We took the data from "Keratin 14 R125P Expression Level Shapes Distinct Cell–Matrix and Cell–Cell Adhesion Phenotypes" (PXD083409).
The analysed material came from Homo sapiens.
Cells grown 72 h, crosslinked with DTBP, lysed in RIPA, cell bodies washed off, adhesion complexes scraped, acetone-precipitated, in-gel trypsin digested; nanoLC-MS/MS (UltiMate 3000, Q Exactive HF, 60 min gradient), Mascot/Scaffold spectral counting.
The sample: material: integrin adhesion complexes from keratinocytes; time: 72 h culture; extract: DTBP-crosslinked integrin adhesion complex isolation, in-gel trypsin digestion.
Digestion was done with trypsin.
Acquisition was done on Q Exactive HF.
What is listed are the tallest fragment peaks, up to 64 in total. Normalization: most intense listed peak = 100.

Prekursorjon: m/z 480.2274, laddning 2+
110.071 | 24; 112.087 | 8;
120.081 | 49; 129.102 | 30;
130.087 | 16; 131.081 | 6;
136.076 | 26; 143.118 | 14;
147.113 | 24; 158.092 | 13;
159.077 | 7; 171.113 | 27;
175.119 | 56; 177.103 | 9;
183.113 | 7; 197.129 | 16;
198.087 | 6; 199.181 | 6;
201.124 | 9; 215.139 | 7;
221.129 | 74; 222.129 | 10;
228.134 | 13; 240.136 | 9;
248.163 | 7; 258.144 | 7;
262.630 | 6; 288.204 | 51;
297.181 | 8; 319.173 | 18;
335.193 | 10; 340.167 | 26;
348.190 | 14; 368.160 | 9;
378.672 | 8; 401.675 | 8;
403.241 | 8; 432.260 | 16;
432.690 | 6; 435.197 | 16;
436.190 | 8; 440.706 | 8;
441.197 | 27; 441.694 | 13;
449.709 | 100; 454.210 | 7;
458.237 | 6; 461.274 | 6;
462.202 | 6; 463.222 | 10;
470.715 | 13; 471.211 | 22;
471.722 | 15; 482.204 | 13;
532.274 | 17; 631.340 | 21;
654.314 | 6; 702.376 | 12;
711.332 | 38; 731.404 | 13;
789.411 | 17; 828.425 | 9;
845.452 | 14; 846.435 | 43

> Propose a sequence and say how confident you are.
TFGGFDSTK 99%

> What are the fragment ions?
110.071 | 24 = none; 112.087 | 8 = none;
120.081 | 49 = imm. F; 129.102 | 30 = y1-H2O;
130.087 | 16 = y1-NH3; 131.081 | 6 = none;
136.076 | 26 = none; 143.118 | 14 = none;
147.113 | 24 = y1; 158.092 | 13 = none;
159.077 | 7 = none; 171.113 | 27 = none;
175.119 | 56 = none; 177.103 | 9 = none;
183.113 | 7 = none; 197.129 | 16 = none;
198.087 | 6 = none; 199.181 | 6 = none;
201.124 | 9 = none; 215.139 | 7 = none;
221.129 | 74 = a2; 222.129 | 10 = none;
228.134 | 13 = none; 240.136 | 9 = none;
248.163 | 7 = y2; 258.144 | 7 = none;
262.630 | 6 = none; 288.204 | 51 = none;
297.181 | 8 = none; 319.173 | 18 = none;
335.193 | 10 = y3; 340.167 | 26 = none;
348.190 | 14 = none; 368.160 | 9 = none;
378.672 | 8 = none; 401.675 | 8 = none;
403.241 | 8 = none; 432.260 | 16 = none;
432.690 | 6 = none; 435.197 | 16 = none;
436.190 | 8 = none; 440.706 | 8 = none;
441.197 | 27 = none; 441.694 | 13 = none;
449.709 | 100 = none; 454.210 | 7 = none;
458.237 | 6 = none; 461.274 | 6 = none;
462.202 | 6 = none; 463.222 | 10 = none;
470.715 | 13 = none; 471.211 | 22 = none;
471.722 | 15 = none; 482.204 | 13 = none;
532.274 | 17 = none; 631.340 | 21 = none;
654.314 | 6 = y6; 702.376 | 12 = none;
711.332 | 38 = y7; 731.404 | 13 = none;
789.411 | 17 = none; 828.425 | 9 = none;
845.452 | 14 = none; 846.435 | 43 = none

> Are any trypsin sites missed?
The peptide contains none.

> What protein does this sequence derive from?
Semaphorin-3A (SEMA3A, Q14563), residues 385 to 393.

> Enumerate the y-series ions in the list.
y1, y2, y3, y6 and y7.

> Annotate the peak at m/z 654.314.
m/z 654.314, ion y6, the last 6 residues (GFDSTK), charge 1+.